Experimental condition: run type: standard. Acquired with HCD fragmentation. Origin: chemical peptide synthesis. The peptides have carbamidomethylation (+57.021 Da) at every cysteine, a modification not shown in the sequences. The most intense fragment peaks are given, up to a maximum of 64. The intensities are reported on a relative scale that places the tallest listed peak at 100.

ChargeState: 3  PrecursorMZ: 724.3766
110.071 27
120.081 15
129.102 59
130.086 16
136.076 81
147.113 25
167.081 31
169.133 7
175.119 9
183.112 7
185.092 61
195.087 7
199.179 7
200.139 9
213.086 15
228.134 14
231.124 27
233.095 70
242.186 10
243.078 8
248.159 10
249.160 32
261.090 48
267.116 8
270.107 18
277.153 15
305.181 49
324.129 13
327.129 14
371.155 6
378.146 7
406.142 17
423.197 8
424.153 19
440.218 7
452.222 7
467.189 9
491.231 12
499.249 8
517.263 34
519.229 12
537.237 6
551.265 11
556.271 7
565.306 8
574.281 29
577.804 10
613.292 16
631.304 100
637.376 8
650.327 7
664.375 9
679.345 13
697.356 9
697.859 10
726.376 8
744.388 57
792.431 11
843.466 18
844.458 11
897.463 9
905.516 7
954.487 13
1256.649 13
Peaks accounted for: 110.07 imm(H) | 129.10 y1-H2O | 130.09 y1-NH3 | 136.08 imm(Y) | 147.11 y1 | 185.09 internal PD-CO | 195.09 internal HG | 200.14 internal VQ-CO | 213.09 internal PD | 228.13 internal VQ | 233.10 a2 | 242.19 internal IK | 243.08 b2-H2O | 248.16 y2 | 249.16 internal YI-CO | 261.09 b2 | 270.11 internal GPD | 277.15 internal YI | 305.18 y3 | 324.13 internal HGE | 327.13 internal GGPD | 371.16 internal PDGT | 406.14 b3-H2O | 423.20 internal HGEV | 424.15 b3 | 452.22 internal KHGE | 499.25 y5-H2O | 517.26 y5 | 519.23 b4-H2O | 537.24 b4 | 556.27 y6-H2O | 574.28 y6 | 613.29 y7-H2O | 631.30 y7 | 650.33 b5 | 697.36 y14++ | 697.86 y14++ isotope | 726.38 y8-H2O | 744.39 y8 | 897.46 b7-H2O | 954.49 b8-H2O | 1256.65 y13
Sequence: EMYIIKHGEVQVLGGPDGTK
Certainty: high, 99%
Chemical formula: C96H155N25O30S
Matched intensity: 80%
Measured neutral mass: 2170.108 Da
Stretches of unproven order: E1-M2, G8-V12, P16-D17